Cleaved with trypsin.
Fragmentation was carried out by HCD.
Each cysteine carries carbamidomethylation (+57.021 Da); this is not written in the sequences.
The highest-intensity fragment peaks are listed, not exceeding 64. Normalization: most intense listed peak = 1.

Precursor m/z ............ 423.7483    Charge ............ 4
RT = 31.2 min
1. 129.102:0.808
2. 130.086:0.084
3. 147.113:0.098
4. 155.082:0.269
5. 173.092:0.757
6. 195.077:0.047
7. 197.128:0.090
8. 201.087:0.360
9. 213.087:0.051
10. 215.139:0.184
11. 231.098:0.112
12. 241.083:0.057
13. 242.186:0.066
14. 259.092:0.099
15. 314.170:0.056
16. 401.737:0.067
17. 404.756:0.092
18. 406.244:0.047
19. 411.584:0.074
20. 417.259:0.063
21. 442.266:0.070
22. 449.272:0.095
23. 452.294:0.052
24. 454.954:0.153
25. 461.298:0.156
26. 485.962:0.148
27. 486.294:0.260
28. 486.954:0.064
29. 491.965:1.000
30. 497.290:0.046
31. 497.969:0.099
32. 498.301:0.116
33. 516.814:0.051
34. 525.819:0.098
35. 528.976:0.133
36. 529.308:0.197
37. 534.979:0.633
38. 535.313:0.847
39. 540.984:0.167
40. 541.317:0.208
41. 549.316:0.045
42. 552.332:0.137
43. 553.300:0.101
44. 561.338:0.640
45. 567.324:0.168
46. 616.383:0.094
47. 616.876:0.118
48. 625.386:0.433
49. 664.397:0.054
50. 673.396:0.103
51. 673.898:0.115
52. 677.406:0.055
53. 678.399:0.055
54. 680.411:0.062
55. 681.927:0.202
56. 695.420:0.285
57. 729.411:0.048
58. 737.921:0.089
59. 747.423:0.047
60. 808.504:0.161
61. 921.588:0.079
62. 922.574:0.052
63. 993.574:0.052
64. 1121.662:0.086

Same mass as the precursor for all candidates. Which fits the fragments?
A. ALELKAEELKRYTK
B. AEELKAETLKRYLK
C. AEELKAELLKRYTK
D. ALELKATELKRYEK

AEELKAELLKRYTK, option C.

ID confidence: 99%
Ion assignments:
129.102 → y1-H2O
130.086 → y1-NH3
147.113 → y1
173.092 → a2
201.087 → b2
231.098 → internal-EE-CO
241.083 → internal-EE-H2O
242.186 → internal-LK
259.092 → internal-EE
314.170 → internal-AEL
404.756 → y6²⁺
417.259 → y10³⁺
442.266 → internal-ELKA
452.294 → y7-H2O²⁺
454.954 → y11³⁺
461.298 → y7²⁺
497.969 → y12³⁺
498.301 → y12³⁺ isotope
516.814 → y8-H2O²⁺
525.819 → y8²⁺
540.984 → y13³⁺
541.317 → y13³⁺ isotope
549.316 → y4-H2O
552.332 → y9-H2O²⁺
553.300 → b5-H2O
561.338 → y9²⁺
567.324 → y4
616.383 → y10-H2O²⁺
616.876 → y10-NH3²⁺
625.386 → y10²⁺
677.406 → y5-H2O
678.399 → y5-NH3
681.927 → y11²⁺
695.420 → y5
808.504 → y6
921.588 → y7
1121.662 → y9